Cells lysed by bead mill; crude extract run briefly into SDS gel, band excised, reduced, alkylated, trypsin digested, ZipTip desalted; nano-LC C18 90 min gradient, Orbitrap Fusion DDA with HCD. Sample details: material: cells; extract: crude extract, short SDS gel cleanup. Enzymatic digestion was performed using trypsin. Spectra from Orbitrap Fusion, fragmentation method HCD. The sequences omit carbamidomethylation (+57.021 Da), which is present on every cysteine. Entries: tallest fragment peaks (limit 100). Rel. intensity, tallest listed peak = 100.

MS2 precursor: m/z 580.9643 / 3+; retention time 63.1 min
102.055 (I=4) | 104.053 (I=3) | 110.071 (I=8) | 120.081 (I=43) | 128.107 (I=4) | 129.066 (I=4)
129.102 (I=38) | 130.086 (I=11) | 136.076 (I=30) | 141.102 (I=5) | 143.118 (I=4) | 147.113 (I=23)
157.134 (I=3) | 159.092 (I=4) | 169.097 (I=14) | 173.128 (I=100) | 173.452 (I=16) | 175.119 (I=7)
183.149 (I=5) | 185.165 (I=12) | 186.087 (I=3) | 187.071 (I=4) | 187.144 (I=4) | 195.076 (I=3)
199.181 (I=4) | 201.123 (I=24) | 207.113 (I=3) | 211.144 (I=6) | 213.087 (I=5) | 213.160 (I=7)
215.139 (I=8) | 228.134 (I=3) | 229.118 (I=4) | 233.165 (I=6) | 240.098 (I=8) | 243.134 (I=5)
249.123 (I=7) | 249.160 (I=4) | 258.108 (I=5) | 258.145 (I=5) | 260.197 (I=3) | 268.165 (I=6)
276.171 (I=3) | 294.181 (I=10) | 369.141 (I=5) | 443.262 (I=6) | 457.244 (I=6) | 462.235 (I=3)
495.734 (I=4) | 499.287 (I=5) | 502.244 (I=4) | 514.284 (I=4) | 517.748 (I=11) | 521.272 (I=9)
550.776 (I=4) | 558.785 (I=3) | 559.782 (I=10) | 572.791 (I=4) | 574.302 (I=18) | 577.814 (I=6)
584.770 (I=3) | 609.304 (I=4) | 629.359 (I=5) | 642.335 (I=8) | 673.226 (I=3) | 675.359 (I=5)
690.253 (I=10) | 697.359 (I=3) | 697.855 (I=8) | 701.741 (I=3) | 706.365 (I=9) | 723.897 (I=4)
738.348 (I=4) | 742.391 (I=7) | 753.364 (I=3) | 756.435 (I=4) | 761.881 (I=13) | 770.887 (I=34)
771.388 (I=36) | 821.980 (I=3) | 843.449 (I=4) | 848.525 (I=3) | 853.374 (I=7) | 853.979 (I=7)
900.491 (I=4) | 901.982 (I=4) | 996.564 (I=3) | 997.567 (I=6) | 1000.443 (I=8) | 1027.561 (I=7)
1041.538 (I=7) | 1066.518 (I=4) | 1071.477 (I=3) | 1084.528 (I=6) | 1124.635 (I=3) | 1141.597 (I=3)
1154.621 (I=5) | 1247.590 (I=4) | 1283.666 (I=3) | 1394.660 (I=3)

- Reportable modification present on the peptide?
  Nope.

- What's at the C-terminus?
  Lysine (K)

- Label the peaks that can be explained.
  [(147.113, "y1 +K"), (294.181, "y2 +F"), (457.244, "y3 +Y"), (1041.538, "y8"), (521.272, "y8²⁺"), (1154.621, "y9 +L"), (577.814, "y9²⁺"), (1283.666, "y10 +E"), (642.335, "y10²⁺"), (706.365, "y11²⁺ +Q"), (770.887, "y12²⁺ +E"), (201.123, "b2 +SI"), (129.102, "y1-H2O"), (130.086, "y1-NH3"), (276.171, "y2-H2O"), (697.359, "y11-H2O²⁺"), (697.855, "y11-NH3²⁺"), (761.881, "y12-H2O²⁺"), (173.128, "a2"), (187.071, "int(GE)"), (215.139, "int(IE-CO)"), (240.098, "int(EQ-H2O)"), (243.134, "int(IE)"), (258.108, "int(EQ)"), (102.055, "immonium E"), (120.081, "immonium F"), (136.076, "immonium Y"), (771.388, "y12²⁺ 13C")]

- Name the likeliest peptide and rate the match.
  1) SIEQELGERLEYFK 99%